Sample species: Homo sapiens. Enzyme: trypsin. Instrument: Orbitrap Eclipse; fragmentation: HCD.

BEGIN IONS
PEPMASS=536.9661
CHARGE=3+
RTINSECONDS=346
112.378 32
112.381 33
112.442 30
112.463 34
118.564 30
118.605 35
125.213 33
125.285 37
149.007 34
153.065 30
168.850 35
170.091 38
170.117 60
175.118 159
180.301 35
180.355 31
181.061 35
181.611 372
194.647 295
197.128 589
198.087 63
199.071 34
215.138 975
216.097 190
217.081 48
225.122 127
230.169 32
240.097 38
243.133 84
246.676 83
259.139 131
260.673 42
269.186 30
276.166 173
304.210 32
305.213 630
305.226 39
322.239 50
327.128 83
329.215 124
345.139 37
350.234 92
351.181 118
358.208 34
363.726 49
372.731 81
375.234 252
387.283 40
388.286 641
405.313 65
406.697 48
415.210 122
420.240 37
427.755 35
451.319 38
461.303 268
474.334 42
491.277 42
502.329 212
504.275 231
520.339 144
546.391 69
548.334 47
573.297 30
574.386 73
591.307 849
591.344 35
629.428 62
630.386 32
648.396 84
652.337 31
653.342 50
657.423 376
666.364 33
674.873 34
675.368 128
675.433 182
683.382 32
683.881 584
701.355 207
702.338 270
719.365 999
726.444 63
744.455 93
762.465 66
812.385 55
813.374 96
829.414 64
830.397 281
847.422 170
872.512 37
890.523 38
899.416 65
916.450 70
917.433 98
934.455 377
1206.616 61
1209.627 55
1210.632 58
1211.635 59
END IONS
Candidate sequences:
- EIK(tmtpro)SQQSEVTR	secure, 99%
Modifications: a TMTpro tag on K3
Formula: C61[13C]7H118N18[15N]2O24
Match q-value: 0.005
From protein: SH3 domain-binding glutamic acid-rich-like protein 3 (SH3BGRL3, Q9H299)
Protein positions: 16-26
Taxon: Homo sapiens
Observed mass: 1607.876 Da
Assigned peaks: 175.118: y1 | 276.166: y2 | 375.234: y3 | 504.275: y4 | 591.307: y5 | 719.365: y6 | 847.422: y7 | 934.455: y8 | 683.881: y9^2+ | 243.133: b2 | 675.433: b3 | 762.465: b4 | 890.523: b5 | 259.139: y2-NH3 | 358.208: y3-NH3 | 573.297: y5-H2O | 701.355: y6-H2O | 702.338: y6-NH3 | 351.181: y6-H2O^2+ | 829.414: y7-H2O | 830.397: y7-NH3 | 415.210: y7-H2O^2+ | 916.450: y8-H2O | 917.433: y8-NH3 | 674.873: y9-H2O^2+ | 675.368: y9-NH3^2+ | 225.122: b2-H2O | 657.423: b3-H2O | 329.215: b3-H2O^2+ | 744.455: b4-H2O | 372.731: b4-H2O^2+ | 872.512: b5-H2O | 215.138: a2 | 198.087: internal SQ-H2O | 199.071: internal SE-H2O | 216.097: internal SQ | 217.081: internal SE | 327.128: internal QSE-H2O | 345.139: internal QSE | 502.329: internal K(tmtpro)S-H2O | 520.339: internal K(tmtpro)S | 546.391: internal IK(tmtpro) | 630.386: internal K(tmtpro)SQ-H2O | 648.396: internal K(tmtpro)SQ | 305.213: cleaved tag